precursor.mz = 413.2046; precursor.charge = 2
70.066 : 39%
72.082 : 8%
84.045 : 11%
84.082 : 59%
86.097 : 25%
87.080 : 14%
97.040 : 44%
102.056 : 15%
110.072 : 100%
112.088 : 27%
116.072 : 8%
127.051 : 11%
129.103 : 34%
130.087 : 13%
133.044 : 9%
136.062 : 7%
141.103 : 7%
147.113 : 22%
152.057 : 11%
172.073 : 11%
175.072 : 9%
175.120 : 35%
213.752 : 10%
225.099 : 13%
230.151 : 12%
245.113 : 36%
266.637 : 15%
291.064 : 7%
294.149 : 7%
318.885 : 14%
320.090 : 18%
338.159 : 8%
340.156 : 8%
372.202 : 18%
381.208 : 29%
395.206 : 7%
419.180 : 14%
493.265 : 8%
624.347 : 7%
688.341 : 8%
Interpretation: HSGHLM[+15.9949]K (prob. 99%)
Modified residues: oxidation on M6; Elemental formula: C34H56N12O10S; Bonds covered: 5 of 6; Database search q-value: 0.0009; Protein's organism: Homo sapiens
Fragment assignments:
147.113  y1 +K
294.149  y2 +M[+15.9949]
688.341  y6
225.099  b2 +HS
419.180  b4 +GH
266.637  b5++ +L
340.156  b6++ +M[+15.9949]
129.103  y1-H2O
130.087  y1-NH3
230.151  y2-CH4SO
624.347  y6-CH4SO
381.208  p-CH4SO++
395.206  int SGHL
84.082  immonium K-NH3
86.097  immonium L/I
110.072  immonium H

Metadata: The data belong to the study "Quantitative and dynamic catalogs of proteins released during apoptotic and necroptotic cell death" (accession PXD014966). The sample was taken from Homo sapiens. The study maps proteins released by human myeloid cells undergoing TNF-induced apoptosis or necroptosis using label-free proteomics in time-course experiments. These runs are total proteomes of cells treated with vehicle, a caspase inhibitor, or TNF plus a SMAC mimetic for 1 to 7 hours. The sample: time: 7 h; method: label-free. Cleavage enzyme: trypsin. Fragmentation was carried out by HCD.